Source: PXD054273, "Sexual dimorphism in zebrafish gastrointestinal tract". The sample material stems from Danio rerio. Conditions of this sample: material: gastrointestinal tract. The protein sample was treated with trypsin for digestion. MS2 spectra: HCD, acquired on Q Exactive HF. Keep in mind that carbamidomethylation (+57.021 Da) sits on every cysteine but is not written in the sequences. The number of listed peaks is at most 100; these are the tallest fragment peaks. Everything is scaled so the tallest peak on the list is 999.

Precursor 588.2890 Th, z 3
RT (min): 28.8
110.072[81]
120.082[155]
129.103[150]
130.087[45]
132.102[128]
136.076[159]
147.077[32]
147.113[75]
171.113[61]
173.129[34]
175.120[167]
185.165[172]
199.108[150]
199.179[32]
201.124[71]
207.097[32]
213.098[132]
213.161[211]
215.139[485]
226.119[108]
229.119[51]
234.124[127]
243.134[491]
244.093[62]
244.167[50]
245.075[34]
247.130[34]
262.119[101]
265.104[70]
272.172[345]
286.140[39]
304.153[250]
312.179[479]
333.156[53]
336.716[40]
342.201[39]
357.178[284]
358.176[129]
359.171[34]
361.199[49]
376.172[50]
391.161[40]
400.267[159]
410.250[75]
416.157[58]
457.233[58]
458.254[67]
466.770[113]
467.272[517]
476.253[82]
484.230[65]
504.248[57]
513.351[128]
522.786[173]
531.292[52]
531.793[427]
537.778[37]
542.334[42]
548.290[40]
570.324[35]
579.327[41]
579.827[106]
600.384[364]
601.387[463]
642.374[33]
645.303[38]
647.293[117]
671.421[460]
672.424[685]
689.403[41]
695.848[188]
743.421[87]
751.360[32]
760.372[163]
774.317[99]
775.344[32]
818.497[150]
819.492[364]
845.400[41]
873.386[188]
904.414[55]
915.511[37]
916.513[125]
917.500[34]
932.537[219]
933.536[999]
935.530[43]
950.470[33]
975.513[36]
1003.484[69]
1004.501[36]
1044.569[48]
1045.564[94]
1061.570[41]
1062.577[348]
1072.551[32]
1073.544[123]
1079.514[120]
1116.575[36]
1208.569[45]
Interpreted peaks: imm(H) at 110.07, imm(Y) at 136.08, y1 at 175.12, b3-H2O at 226.12, y2 at 312.18, y4 at 484.23, y5 at 647.29, y11++ at 695.85, y12-H2O++ at 751.36, y6 at 760.37, b8 at 904.41, b9 at 1003.48, b10 at 1116.58
Putative IDs:
1. GSVEPDRYVIYGN[Deamidated]HR [75%]